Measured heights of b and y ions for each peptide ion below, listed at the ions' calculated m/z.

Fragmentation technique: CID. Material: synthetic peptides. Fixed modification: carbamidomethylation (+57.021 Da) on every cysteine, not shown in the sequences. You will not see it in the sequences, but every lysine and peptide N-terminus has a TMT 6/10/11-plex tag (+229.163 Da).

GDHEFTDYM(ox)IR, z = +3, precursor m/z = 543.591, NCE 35
175.119  0.058 "y1"
270.142  0.319 "b3 2+"
288.203  0.087 "y2"
334.664  1.000 "b4 2+"
402.219  0.362 "b2"
407.692  0.058 "y6 2+"
408.198  0.551 "b5 2+"
435.238  0.116 "y3"
458.722  0.203 "b6 2+"
481.226  0.087 "y7 2+"
516.235  0.985 "b7 2+"
539.278  0.174 "b3"
598.302  0.464 "y4"
614.277  0.058 "y9 2+"
668.320  0.232 "b4"
671.790  0.565 "y10 2+"
713.329  0.348 "y5"
727.827  0.072 "b10 2+"
814.376  0.551 "y6"
815.389  0.290 "b5"
961.445  0.304 "y7"
1090.487  0.029 "y8"

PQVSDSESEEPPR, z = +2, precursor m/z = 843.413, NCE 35
272.172  0.020 "y2"
369.224  0.690 "y3"
455.282  0.210 "b2"
498.267  0.190 "y4"
554.350  0.170 "b3"
627.310  0.020 "y5"
641.382  0.090 "b4"
714.342  0.320 "y6"
756.409  1.000 "b5"
930.416  0.880 "y8"
972.484  0.280 "b7"
1045.443  0.070 "y9"
1059.516  0.070 "b8"
1132.475  0.270 "y10"
1188.558  0.390 "b9"
1231.544  0.100 "y11"
1317.601  0.980 "b10"
1359.602  0.020 "y12"
1414.654  0.010 "b11"
1511.706  0.050 "b12"

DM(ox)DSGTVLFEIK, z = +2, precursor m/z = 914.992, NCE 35
345.197  0.143 "b1"
376.276  1.000 "y1"
489.360  0.628 "y2"
492.233  0.343 "b2"
539.839  0.143 "y7 2+"
607.260  0.486 "b3"
611.866  0.057 "y9 2+"
618.402  0.286 "y3"
669.379  0.371 "y10 2+"
694.292  0.114 "b4"
742.897  0.171 "y11 2+"
751.313  0.114 "b5"
765.471  0.314 "y4"
852.361  0.229 "b6"
878.555  0.486 "y5"
951.429  0.143 "b7"
977.623  0.143 "y6"
1064.513  0.171 "b8"
1078.671  0.086 "y7"
1135.692  0.143 "y8"
1211.582  0.171 "b9"
1222.724  0.800 "y9"
1337.751  0.086 "y10"
1340.624  0.314 "b10"
1453.708  0.457 "b11"
1484.787  0.114 "y11"

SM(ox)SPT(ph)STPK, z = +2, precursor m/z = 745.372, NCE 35
317.202  0.050 "b1"
376.276  0.110 "y1"
464.238  0.070 "b2"
473.328  1.000 "y2"
513.757  0.030 "y7 2+"
551.270  0.190 "b3"
574.376  0.150 "y3"
587.275  0.060 "y8 2+"
648.322  0.100 "b4"
661.408  0.920 "y4"
829.336  0.120 "b5"
842.422  0.060 "y5"
916.368  0.020 "b6"
939.475  0.090 "y6"
1017.416  0.130 "b7"
1026.507  0.030 "y7"
1114.469  0.010 "b8"
1173.542  0.020 "y8"

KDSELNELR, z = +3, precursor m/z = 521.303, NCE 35
175.119  0.080 "y1"
288.203  0.560 "y2"
294.218  0.030 "b1 2+"
351.731  0.560 "b2 2+"
395.247  0.040 "b3 2+"
459.768  0.230 "b4 2+"
531.289  0.010 "y4"
573.332  0.260 "b6 2+"
637.853  1.000 "b7 2+"
644.373  0.060 "y5"
694.395  0.220 "b8 2+"
702.455  0.280 "b2"
773.415  0.010 "y6"
860.447  0.170 "y7"
975.474  0.010 "y8"

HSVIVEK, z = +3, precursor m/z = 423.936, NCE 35
253.163  0.020 "y2 2+"
277.168  0.160 "b3 2+"
302.697  0.440 "y3 2+"
333.710  0.770 "b4 2+"
359.239  0.290 "y4 2+"
367.229  0.030 "b1"
376.276  0.470 "y1"
383.245  0.560 "b5 2+"
408.773  0.020 "y5 2+"
447.766  0.510 "b6 2+"
454.261  0.030 "b2"
505.318  1.000 "y2"
553.330  0.630 "b3"
604.387  0.520 "y3"
666.414  0.420 "b4"
717.471  0.080 "y4"
765.482  0.040 "b5"

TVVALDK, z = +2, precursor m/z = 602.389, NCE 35
331.218  0.230 "b1"
376.276  1.000 "y1"
430.286  0.350 "b2"
491.303  0.220 "y2"
529.355  0.530 "b3"
604.387  0.010 "y3"
675.424  0.440 "y4"
713.476  0.180 "b5"
774.492  0.400 "y5"
828.503  0.790 "b6"
873.561  0.240 "y6"

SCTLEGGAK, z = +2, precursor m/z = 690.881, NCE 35
317.202  0.140 "b1"
376.276  0.370 "y1"
447.313  0.090 "y2"
477.233  0.140 "b2"
504.334  0.130 "y3"
532.784  0.030 "y8 2+"
561.356  1.000 "y4"
578.281  0.370 "b3"
803.482  0.230 "y6"
820.407  0.760 "b5"
877.429  0.090 "b6"
904.530  0.180 "y7"
934.450  0.120 "b7"
1005.487  0.180 "b8"
1064.561  0.130 "y8"

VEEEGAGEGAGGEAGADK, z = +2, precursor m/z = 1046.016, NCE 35
329.239  0.120 "b1"
376.276  1.000 "y1"
458.281  0.350 "b2"
491.303  0.150 "y2"
562.340  0.110 "y3"
587.324  0.430 "b3"
619.361  0.370 "y4"
688.336  0.200 "y14 2+"
690.398  0.560 "y5"
716.366  0.760 "b4"
773.388  0.490 "b5"
817.379  0.070 "y16 2+"
819.441  0.100 "y6"
844.425  0.620 "b6"
876.462  0.270 "y7"
881.900  0.010 "y17 2+"
901.446  0.330 "b7"
933.484  0.650 "y8"
1004.521  0.350 "y9"
1030.489  0.580 "b8"
1061.542  0.890 "y10"
1087.510  0.280 "b9"
1158.548  0.470 "b10"
1190.585  0.170 "y11"
1215.569  0.230 "b11"
1247.607  0.690 "y12"
1272.591  0.140 "b12"
1318.644  0.200 "y13"
1375.665  0.760 "y14"
1401.633  0.520 "b13"
1472.670  0.240 "b14"
1504.708  0.220 "y15"
1529.692  0.100 "b15"
1600.729  0.160 "b16"
1633.750  0.170 "y16"
1715.756  1.000 "b17"
1762.793  0.170 "y17"

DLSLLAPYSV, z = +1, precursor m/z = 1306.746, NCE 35
458.281  0.060 "b2"
465.234  0.030 "y4"
545.313  0.090 "b3"
658.397  0.200 "b4"
771.481  0.490 "b5"
842.518  1.000 "b6"
939.571  0.020 "b7"
962.556  0.010 "y9"
1102.635  0.130 "b8"
1189.667  0.140 "b9"

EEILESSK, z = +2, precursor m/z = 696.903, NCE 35
359.213  0.280 "b1"
376.276  0.360 "y1"
463.308  0.200 "y2"
488.255  0.840 "b2"
550.340  1.000 "y3"
601.339  0.670 "b3"
679.382  0.590 "y4"
714.424  0.390 "b4"
792.466  0.840 "y5"
843.466  0.560 "b5"
905.551  0.450 "y6"
930.498  0.150 "b6"
1017.530  0.100 "b7"
1034.593  0.310 "y7"

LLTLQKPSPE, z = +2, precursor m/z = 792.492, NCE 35
245.113  0.076 "y2"
343.254  0.208 "b1"
429.198  0.057 "y4"
456.338  0.226 "b2"
457.761  0.113 "y6 2+"
514.303  0.132 "y7 2+"
557.386  0.302 "b3"
564.827  0.208 "y8 2+"
578.397  1.000 "b6 2+"
621.369  0.076 "y9 2+"
626.923  0.151 "b7 2+"
670.470  0.868 "b4"
718.966  0.302 "b9 2+"
786.456  0.094 "y5"
798.529  0.113 "b5"
914.514  0.113 "y6"
1027.599  0.132 "y7"
1128.646  0.226 "y8"
1155.786  0.245 "b6"
1241.730  0.151 "y9"
1339.871  0.019 "b8"

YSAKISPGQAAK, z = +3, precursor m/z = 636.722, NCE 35
376.276  0.214 "y1"
393.234  0.071 "b1"
400.745  0.071 "y6 2+"
447.313  0.143 "y2"
454.784  0.286 "b4 2+"
511.326  0.357 "b5 2+"
518.350  0.214 "y3"
551.303  0.071 "b3"
554.842  1.000 "b6 2+"
679.432  0.071 "y9 2+"
695.908  0.214 "b9 2+"
703.430  0.071 "y5"
714.951  0.071 "y10 2+"
731.427  0.286 "b10 2+"
758.467  0.286 "y11 2+"
766.945  0.143 "b11 2+"
800.483  0.571 "y6"
887.515  0.143 "y7"
1000.599  0.071 "y8"
1108.677  0.071 "b6"